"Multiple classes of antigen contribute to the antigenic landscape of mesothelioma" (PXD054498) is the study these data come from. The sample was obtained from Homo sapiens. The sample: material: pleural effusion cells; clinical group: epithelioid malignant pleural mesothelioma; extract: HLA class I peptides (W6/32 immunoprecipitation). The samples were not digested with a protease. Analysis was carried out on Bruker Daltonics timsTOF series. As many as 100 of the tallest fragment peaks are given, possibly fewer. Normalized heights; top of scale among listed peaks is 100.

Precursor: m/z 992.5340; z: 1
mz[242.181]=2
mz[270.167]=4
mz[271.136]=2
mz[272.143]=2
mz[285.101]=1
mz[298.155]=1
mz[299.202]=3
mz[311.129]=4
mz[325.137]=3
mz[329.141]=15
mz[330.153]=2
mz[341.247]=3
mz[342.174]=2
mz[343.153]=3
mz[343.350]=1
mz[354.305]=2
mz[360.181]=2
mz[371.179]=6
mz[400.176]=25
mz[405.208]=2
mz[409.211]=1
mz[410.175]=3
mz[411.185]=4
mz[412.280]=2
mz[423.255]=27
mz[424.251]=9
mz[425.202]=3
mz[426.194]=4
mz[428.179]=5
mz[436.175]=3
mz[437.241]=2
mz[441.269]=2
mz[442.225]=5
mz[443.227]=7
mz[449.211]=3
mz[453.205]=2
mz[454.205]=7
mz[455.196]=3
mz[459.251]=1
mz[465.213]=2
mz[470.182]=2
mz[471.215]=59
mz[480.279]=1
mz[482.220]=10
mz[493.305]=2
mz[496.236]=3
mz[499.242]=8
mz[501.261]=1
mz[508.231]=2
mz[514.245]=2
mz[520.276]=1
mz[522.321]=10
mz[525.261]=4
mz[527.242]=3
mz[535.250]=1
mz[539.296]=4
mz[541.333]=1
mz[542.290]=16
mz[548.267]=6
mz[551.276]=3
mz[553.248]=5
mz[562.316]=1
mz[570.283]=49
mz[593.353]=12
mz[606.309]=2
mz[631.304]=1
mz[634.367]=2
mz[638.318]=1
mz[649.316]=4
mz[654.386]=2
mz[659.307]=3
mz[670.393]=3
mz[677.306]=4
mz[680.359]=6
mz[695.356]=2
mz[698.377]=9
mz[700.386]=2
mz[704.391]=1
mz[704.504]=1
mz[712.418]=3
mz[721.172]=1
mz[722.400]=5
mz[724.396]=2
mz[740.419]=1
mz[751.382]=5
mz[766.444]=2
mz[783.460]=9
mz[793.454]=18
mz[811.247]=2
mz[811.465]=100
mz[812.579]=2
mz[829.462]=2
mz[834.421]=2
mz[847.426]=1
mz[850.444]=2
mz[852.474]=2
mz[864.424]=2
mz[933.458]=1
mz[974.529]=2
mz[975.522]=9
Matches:
1) AAQEAVKLY: 0.99
Monoisotopic mass: 991.5338 Da; Mass error: -7.2 ppm; Intensity explained: 67%; Cleavages seen: 7 of 8; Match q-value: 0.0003; Source protein: Heterogeneous nuclear ribonucleoprotein Q (SYNCRIP, O60506); Position in protein: 215-223; Taxon: Homo sapiens
Assigned peaks: 423.26 -> y(3) | 522.32 -> y(4) | 593.35 -> y(5) | 722.40 -> y(6) | 850.44 -> y(7) | 271.14 -> b(3) | 400.18 -> b(4) | 471.22 -> b(5) | 570.28 -> b(6) | 698.38 -> b(7) | 811.47 -> b(8) | 704.39 -> y(6)-18 | 453.21 -> b(5)-18 | 553.25 -> b(6)-17 | 680.36 -> b(7)-18 | 793.45 -> b(8)-18 | 542.29 -> a(6) | 783.46 -> a(8) | 974.53 -> precursor-18 | 975.52 -> precursor-17 | 242.18 -> internal-KL | 299.20 -> internal-AVK | 311.13 -> internal-AQE-18 | 329.14 -> internal-AQE | 341.25 -> internal-VKL | 412.28 -> internal-AVKL | 424.25 -> y(3)+i